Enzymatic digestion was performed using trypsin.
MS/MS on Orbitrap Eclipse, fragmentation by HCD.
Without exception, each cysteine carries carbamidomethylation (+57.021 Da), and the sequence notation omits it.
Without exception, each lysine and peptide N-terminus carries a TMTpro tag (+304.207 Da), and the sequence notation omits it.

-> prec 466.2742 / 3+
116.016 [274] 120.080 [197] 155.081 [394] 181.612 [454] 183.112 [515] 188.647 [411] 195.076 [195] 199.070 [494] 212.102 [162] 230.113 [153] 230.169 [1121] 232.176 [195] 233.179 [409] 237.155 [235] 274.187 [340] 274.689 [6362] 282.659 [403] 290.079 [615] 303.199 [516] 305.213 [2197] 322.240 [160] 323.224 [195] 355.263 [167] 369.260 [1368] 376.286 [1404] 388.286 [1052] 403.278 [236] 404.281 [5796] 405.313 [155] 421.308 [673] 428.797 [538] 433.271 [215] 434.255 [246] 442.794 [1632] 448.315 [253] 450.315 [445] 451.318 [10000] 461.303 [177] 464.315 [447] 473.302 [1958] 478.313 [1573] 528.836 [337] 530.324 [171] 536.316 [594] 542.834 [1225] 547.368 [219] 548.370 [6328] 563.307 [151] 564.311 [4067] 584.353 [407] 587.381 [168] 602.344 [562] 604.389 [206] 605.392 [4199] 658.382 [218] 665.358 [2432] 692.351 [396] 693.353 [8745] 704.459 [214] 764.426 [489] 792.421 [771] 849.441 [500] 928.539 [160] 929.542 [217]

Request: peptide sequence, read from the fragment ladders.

The 3+ precursor at m/z 466.2742 corresponds to a neutral mass of 1395.801 Da.

y ladder from the C-terminus, baseline water + proton = 19.018:
y1 451.318: +432.300 = K(+304.21)
y2 548.370: +97.052 = P
y3 605.392: +57.022 = G
y4 704.459: +99.067 = V
Remainder from the last y ion to MH+: 692.35 = a gap of unknown composition

b ions read from the N-terminal end; the starting point is a proton (1.007):
b1 404.281: +403.274 = V with the terminal +304.21
b2 564.311: +160.030 = C(+57.02)
b3 693.353: +129.042 = E
b4 792.421: +99.068 = V
b5 849.441: +57.020 = G
Beyond the last b ion, up to the whole peptide (MH+, less water): 529.36 = perhaps K(+304.21) + P (order unknown)

The matched peptide reads VCEVGPK and has a calculated mass of 1395.804 Da.

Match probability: 0.99
Fragment assignments:
ion	m/z
internal GP	155.081
y2++	274.689
internal CE	290.079
y3++	303.199
tag ion	305.213
a1	376.286
b1	404.281
y1	451.318
a2	536.316
y2	548.370
b2	564.311
y3-H2O	587.381
y3	605.392
a3	665.358
b3	693.353
y4	704.459
a4	764.426
b4	792.421
b5	849.441